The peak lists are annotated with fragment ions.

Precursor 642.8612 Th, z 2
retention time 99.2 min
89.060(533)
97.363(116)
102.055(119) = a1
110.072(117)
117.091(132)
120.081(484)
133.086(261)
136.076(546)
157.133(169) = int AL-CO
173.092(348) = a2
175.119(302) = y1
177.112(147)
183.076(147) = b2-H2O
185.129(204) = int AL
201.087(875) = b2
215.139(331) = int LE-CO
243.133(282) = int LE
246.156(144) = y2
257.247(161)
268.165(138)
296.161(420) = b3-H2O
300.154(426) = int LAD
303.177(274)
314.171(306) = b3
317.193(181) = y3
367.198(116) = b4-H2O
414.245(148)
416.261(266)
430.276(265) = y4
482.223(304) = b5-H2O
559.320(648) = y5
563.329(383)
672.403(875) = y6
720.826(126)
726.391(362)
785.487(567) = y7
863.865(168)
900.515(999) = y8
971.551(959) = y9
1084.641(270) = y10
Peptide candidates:
* EALADLLELAAR (confidence 0.99)
Modifications: none; Elemental formula: C56H97N15O19; Precursor mass error: -0.5 ppm; Intensity explained: 68%; Bonds covered: 10 of 11; Protein match: Putative NAD(P)H nitroreductase (Pden_2175, A1B423); Taxon: Paracoccus denitrificans; Observed mass: 1283.708 Da; Order not fixed by the main ion series: E1-A2

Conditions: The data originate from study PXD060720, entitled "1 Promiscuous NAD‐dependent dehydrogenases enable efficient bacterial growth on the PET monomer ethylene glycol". The biological source of the sample is Paracoccus denitrificans SD1. Sample conditions: material: cells. The digesting enzyme was trypsin. Spectra from Orbitrap Exploris 480, fragmentation method HCD.